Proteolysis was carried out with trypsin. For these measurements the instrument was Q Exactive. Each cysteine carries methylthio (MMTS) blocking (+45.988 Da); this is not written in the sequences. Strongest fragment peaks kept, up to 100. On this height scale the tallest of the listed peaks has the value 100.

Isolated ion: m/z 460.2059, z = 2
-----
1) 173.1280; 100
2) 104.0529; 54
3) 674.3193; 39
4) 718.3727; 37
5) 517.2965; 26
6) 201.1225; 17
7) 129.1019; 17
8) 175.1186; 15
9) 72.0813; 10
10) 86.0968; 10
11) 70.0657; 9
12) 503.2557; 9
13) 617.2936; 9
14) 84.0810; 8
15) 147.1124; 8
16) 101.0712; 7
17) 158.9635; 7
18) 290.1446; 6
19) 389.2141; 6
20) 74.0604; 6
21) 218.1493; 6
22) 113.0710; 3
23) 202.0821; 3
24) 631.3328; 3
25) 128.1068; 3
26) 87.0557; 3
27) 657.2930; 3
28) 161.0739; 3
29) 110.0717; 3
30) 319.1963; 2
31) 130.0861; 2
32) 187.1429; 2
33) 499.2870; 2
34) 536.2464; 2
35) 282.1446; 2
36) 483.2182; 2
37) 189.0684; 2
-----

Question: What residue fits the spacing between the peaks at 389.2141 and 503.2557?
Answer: A gap of 114.0416 fits asparagine (N), residue mass 114.0429.

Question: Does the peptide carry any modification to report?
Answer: The answer is no.

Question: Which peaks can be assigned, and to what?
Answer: y1 (175.1186), y2 (290.1446), y3 (389.2141), y4 (503.2557), y5 (617.2936), y6 (674.3193), y6-NH3 (657.2930), a2 (87.0557), imm(V) (72.0813), imm(M) (104.0529)

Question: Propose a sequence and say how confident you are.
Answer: GGMGNNVDR
Est. probability: 0.99

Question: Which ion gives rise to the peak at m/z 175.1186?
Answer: Peak at m/z 175.1186, assigned y1: the last residue (R), charge 1+.